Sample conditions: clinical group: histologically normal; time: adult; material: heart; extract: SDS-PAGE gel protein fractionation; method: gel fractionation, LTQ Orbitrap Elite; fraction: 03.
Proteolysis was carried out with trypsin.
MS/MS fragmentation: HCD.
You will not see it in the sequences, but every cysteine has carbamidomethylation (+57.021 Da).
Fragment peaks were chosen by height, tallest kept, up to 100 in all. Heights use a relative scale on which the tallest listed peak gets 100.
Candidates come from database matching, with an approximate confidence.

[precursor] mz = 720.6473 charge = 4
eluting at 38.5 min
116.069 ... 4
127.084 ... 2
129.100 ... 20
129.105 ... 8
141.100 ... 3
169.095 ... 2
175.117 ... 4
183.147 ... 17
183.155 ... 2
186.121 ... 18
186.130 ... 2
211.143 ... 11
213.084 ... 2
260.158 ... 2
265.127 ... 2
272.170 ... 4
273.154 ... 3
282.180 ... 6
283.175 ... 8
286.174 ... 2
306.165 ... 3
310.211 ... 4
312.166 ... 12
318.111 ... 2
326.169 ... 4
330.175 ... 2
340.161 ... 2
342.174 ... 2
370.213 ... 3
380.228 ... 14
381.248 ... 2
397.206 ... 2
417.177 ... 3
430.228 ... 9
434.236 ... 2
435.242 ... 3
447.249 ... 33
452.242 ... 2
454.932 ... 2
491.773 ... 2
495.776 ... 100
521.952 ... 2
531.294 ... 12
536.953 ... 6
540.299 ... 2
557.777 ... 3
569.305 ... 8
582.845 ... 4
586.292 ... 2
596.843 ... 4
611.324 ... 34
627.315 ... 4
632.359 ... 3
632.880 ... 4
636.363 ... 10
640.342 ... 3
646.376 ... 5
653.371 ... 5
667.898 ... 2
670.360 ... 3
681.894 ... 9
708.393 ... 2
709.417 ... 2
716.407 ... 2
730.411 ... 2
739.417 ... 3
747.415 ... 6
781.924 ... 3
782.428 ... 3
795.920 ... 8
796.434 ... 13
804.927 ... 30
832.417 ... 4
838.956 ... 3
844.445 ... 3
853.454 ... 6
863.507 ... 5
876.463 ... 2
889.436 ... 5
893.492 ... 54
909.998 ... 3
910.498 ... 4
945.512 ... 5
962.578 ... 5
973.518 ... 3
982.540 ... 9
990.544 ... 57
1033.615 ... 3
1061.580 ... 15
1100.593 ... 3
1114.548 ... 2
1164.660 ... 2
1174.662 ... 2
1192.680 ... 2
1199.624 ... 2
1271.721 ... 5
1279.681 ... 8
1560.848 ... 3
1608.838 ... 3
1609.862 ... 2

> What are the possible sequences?
GSGKPSRPSKPIVAMDPIAPPGKPQNPR (firm, 98%)

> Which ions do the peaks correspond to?
int(AP-CO) at 141.10 | int(AP) at 169.10 | y1 at 175.12 | int(PI-CO) at 183.15 | int(GK) at 186.12 | int(PI) at 211.14 | int(DP) at 213.08 | y2 at 272.17 | int(SGK) at 273.15 | int(PIA) at 282.18 | int(GKP) at 283.18 | y5 2+ at 306.17 | int(PIV) at 310.21 | b4-H2O at 312.17 | int(AMD) at 318.11 | int(DPI) at 326.17 | b4 at 330.18 | int(PQN) at 340.16 | y6 2+ at 370.21 | int(PPGK) at 380.23 | int(PIVA) at 381.25 | int(DPIA) at 397.21 | int(VAMD) at 417.18 | y8 2+ at 447.25 | b14 3+ at 454.93 | b10 2+ at 491.77 | y9 2+ at 495.78 | y10 2+ at 531.29 | b16 3+ at 536.95 | b11 2+ at 540.30 | b17 3+ at 569.31 | b12 2+ at 596.84 | y5 at 611.32 | int(PIVAMD) at 627.32 | y12 2+ at 636.36 | b13 2+ at 646.38 | int(PSRPSK) at 653.37 | b7 at 670.36 | b14 2+ at 681.89 | y6 at 739.42 | b15 2+ at 747.42 | b16-H2O 2+ at 795.92 | y7 at 796.43 | b16 2+ at 804.93 | y16 2+ at 844.45 | b17 2+ at 853.45 | y8-NH3 at 876.46 | y8 at 893.49 | b18 2+ at 910.00 | b18 2+ isotope at 910.50 | b19 2+ at 945.51 | y9-NH3 at 973.52 | b10 at 982.54 | y9 at 990.54 | y10 at 1061.58 | y11 at 1174.66 | b12 at 1192.68 | y12 at 1271.72 | b16 at 1608.84

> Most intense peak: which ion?
The ion observed at m/z 495.776 is y9 2+. It represents the last 9 residues (PPGKPQNPR), charge 2+.

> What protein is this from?
Titin (TTN, Q8WZ42), residues 30940 to 30967.

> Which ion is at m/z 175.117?
The ion y1 accounts for m/z 175.117: the last residue (R), charge 1+.

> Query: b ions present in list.
b4, b7, b10, b11, b12, b13, b14, b15, b16, b17, b18 and b19.